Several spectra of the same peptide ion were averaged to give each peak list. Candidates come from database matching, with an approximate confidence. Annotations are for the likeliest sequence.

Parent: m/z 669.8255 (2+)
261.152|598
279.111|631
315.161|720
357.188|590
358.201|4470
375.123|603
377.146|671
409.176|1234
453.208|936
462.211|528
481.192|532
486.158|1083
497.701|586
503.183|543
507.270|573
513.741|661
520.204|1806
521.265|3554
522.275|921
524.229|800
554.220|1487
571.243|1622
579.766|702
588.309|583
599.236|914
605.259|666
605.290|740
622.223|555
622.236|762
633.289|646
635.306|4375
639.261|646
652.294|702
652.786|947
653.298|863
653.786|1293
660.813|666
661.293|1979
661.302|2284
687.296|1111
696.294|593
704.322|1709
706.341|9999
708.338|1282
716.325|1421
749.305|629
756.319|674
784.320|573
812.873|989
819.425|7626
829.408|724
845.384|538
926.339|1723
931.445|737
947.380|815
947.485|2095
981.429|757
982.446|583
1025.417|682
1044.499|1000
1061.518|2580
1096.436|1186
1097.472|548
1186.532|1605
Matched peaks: 261.152 -> y3, 358.201 -> y4, 521.265 -> y5, 635.306 -> y6, 706.341 -> y7, 819.425 -> y8, 947.485 -> y9, 1061.518 -> y10, 520.204 -> b4, 633.289 -> b5, 704.322 -> b6, 981.429 -> b8, 1044.499 -> y10-NH3, 579.766 -> y11-NH3²⁺, 375.123 -> b3-NH3, 503.183 -> b4-NH3, 687.296 -> b6-NH3, 605.290 -> a5, 660.813 -> p-H2O²⁺, 661.302 -> p-NH3²⁺, 522.275 -> y5 iso1, 982.446 -> b8 iso1
Peptide candidates: {"YNNQLANYPGGK": 0.99}
Mods: none
Intensity explained: 57%
Order not shown by the fragments: Y1-N2, G10-K12

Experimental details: Species: Zea mays. Fragment ions were generated by CID.